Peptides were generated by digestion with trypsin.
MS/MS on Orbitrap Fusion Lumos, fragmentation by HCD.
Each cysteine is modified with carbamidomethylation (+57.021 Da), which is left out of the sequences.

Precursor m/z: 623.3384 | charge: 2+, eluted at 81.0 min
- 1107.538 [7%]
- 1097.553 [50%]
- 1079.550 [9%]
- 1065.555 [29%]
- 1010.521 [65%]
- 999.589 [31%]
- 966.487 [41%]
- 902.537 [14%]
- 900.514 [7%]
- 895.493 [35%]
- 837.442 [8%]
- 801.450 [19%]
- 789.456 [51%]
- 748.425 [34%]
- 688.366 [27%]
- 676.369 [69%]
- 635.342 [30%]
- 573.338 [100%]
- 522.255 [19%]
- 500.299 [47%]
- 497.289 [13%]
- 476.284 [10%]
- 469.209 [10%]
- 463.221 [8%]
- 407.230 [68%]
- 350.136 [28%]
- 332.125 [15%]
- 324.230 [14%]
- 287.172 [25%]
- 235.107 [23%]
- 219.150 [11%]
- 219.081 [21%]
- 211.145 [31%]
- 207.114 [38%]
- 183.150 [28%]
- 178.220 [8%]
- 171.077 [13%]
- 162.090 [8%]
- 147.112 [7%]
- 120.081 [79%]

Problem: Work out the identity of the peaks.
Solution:
m/z 147.112: y1 +K
m/z 676.369: y6
m/z 789.456: y7 +L
m/z 902.537: y8 +I
m/z 999.589: y9 +P
m/z 500.299: y9++
m/z 219.081: a2
m/z 324.230: internal PIL
m/z 120.081: immonium F

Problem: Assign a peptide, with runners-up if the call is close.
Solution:
#1 DMPILPGEVFK (confidence 90%)

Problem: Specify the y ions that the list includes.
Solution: y1, y6, y7, y8 and y9.

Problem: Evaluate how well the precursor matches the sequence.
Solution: The error is +11.8 ppm, given a calculated m/z of 623.3310.